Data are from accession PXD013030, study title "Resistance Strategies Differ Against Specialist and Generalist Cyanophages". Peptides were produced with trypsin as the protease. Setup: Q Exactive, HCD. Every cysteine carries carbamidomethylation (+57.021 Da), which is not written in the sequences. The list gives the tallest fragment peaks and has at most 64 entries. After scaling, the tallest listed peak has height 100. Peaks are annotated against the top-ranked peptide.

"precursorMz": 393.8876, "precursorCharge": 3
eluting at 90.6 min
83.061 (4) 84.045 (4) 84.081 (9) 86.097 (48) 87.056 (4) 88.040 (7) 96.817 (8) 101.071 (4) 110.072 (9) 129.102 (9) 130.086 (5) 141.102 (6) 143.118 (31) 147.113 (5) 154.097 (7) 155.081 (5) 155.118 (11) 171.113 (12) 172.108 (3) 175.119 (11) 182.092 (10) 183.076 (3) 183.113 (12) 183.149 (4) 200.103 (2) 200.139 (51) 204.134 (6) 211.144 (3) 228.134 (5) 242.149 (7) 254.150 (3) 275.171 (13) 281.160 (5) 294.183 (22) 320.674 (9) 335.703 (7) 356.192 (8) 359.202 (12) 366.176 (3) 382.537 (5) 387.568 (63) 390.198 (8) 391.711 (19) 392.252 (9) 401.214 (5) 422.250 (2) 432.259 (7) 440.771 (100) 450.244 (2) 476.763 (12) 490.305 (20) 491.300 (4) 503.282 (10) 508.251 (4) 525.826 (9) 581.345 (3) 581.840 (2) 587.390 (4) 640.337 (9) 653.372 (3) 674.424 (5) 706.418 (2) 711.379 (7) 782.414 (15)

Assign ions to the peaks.
84.081: immonium K-NH3 | 86.097: immonium L/I | 87.056: a1 | 88.040: immonium D | 110.072: immonium H | 129.102: y1-H2O | 130.086: y1-NH3 | 147.113: y1 | 200.139: a2 | 204.134: y2 | 228.134: b2 | 242.149: internal-GIA | 275.171: y3 | 320.674: y6++ | 356.192: y7++ | 366.176: internal-HID | 390.198: y4 | 391.711: y8++ | 476.763: y10++ | 503.282: y5 | 640.337: y6 | 711.379: y7 | 782.414: y8

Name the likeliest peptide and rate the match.
NIGIAAHIDAGK
Reliability: confident, 99%

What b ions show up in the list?
b2.